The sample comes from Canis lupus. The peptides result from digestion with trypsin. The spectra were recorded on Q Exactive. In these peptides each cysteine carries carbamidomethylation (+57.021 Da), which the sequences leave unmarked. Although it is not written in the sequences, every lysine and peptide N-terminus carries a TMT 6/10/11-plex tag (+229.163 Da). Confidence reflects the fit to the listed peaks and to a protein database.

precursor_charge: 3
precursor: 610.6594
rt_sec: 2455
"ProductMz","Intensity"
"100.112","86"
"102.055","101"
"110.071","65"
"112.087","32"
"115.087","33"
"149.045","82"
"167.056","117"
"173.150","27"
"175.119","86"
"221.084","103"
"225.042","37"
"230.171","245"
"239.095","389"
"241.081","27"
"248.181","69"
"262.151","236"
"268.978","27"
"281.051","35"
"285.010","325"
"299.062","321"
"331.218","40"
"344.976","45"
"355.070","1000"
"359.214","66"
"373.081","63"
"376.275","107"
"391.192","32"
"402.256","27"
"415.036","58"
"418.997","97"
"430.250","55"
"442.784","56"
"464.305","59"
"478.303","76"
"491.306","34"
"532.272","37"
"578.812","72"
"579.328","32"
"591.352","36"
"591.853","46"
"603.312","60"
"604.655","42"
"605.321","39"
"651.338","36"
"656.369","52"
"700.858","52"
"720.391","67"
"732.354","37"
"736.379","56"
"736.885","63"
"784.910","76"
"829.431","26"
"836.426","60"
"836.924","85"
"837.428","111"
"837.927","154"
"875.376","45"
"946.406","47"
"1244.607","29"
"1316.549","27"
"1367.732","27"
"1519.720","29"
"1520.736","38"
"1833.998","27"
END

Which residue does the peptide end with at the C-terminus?
R, that is, arginine.

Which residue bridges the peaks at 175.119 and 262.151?
The match is serine (S): gap 87.032, residue mass 87.032.

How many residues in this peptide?
Its length is 12 residues.

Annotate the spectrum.
102.055 is Imm-E, 112.087 is Imm-R-NH3, 175.119 is y1, 230.171 is tag ion, 262.151 is y2, 331.218 is a1, 359.214 is b1, 391.192 is y3, 402.256 is a2, 430.250 is b2, 442.784 is b4++, 478.303 is b5++, 591.352 is b7++, 591.853 is b7++ iso1, 604.655 is precursor-H2O+++, 700.858 is y10++, 720.391 is b9++, 736.379 is y11++, 736.885 is y11++ iso1, 784.910 is b10++, 875.376 is y7, 946.406 is y8

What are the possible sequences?
EAPKAPEEEESR (99%)

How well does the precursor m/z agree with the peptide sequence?
The mass error is -0.5 ppm, as the calculated m/z is 610.6597.